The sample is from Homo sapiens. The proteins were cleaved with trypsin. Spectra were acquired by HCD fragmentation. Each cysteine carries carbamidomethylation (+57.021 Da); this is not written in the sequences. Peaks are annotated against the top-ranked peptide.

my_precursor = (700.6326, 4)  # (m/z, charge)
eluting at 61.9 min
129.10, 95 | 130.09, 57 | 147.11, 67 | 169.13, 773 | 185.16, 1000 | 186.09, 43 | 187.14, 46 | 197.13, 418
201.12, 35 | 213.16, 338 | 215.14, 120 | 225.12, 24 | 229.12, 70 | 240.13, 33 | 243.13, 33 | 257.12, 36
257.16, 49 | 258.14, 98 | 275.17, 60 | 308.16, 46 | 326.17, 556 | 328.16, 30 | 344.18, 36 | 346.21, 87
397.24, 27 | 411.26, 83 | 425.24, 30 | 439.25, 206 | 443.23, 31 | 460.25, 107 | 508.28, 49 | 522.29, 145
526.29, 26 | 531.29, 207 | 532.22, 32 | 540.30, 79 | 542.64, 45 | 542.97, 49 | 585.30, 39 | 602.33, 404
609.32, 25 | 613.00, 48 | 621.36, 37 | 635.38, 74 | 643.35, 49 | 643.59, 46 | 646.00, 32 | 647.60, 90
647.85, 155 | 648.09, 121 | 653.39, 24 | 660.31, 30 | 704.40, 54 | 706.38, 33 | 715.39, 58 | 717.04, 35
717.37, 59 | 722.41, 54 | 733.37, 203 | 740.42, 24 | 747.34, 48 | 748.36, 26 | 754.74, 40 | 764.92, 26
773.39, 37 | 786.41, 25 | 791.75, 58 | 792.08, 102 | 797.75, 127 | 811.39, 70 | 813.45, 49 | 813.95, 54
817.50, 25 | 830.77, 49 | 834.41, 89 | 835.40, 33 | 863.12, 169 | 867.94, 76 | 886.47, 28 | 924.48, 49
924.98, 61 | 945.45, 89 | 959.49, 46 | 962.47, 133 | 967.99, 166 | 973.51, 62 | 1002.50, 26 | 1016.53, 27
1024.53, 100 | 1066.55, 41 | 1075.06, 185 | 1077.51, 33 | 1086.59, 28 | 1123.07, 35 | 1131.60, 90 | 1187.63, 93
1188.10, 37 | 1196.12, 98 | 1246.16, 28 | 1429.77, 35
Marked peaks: 147.11: y1, 275.17: y2, 346.21: y3, 460.25: y4, 531.29: y5, 602.33: y6, 733.37: y7, 834.41: y8, 962.47: y9, 1077.51: y10, 747.34: y13²⁺, 811.39: y14²⁺, 867.94: y15²⁺, 924.48: y16²⁺, 967.99: y17²⁺, 1024.53: y18²⁺, 1075.06: y19²⁺, 717.04: y19³⁺, 1131.60: y20²⁺, 754.74: y20³⁺, 1196.12: y21²⁺, 797.75: y21³⁺, 830.77: y22³⁺, 863.12: y23³⁺, 647.60: y23⁴⁺, 213.16: b2, 129.10: y1-H2O, 130.09: y1-NH3, 257.16: y2-H2O, 258.14: y2-NH3, 585.30: y6-NH3, 945.45: y9-NH3, 959.49: y17-NH3²⁺, 1066.55: y19-NH3²⁺, 185.16: a2, 169.13: VP-CO internal, 186.09: AN internal, 187.14: IT-CO internal, 197.13: VP internal, 201.12: IS internal, 215.14: IT internal, 225.12: EI-H2O internal, 229.12: VE internal, 243.13: EI internal, 257.12: AAN internal, 308.16: PVE-H2O internal, 326.17: PVE internal, 328.16: AANA internal, 344.18: EIT internal, 425.24: VPVE internal, 439.25: PVEI internal, 532.22: REMD internal, 540.30: PVEIT internal, 653.39: PVEITI internal, 647.85: y23⁴⁺+i, 648.09: y23⁴⁺+2i, 717.37: y19³⁺+i, 924.98: y16²⁺+i
Candidates:
1. IVPVEITISLLKREMDQTMAANAQK (firm, 99%)
PTMs: none
Chemical formula: C121H211N33O38S2
Theoretical neutral mass: 2798.5034 Da
Error: -0.8 ppm
Matched intensity: 80%
Backbone bonds with an ion: 21 of 24
Species: Homo sapiens
Order taken from the database: I1-V2, R13-M15